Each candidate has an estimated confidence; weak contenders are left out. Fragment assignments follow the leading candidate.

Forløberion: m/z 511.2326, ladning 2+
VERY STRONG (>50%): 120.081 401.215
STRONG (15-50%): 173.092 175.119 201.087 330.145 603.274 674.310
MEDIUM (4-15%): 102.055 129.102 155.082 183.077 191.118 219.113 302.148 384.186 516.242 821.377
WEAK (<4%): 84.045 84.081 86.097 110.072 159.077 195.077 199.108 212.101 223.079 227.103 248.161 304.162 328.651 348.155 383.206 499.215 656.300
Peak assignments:
  175.119 y1 +R
  304.162 y2 +E
  401.215 y3 +P
  516.242 y4 +D
  603.274 y5 +S
  674.310 y6 +A
  821.377 y7 +F
  201.087 b2 +EA
  348.155 b3 +F
  383.206 y3-H2O
  384.186 y3-NH3
  499.215 y4-NH3
  656.300 y6-H2O
  328.651 y6-H2O^2+
  183.077 b2-H2O
  330.145 b3-H2O
  102.055 a1
  173.092 a2
  159.077 int. AS
  191.118 int. AF-CO
  199.108 int. PE-CO
  219.113 int. AF
  227.103 int. PE
  84.045 immonium E-H2O
  120.081 immonium F
Best candidate: EAFASDPER
Probability correct: 99%
Also possible: n/a
Modifications: none | Precursor error: -0.6 ppm | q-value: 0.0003 | Residues the ladder does not order: E1-A2

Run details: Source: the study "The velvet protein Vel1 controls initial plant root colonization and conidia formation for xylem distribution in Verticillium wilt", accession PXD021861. Source species: Verticillium dahliae JR2. Recorded for this sample: strain: JR2; material: mycelium; medium: potato dextrose medium; time: 72 h growth; extract: GFP-Trap affinity pull-down. Digested with trypsin. The data come from Q Exactive HF. The peak lists were processed by MaxQuant, which moves fragments of known charge to their 1+ m/z.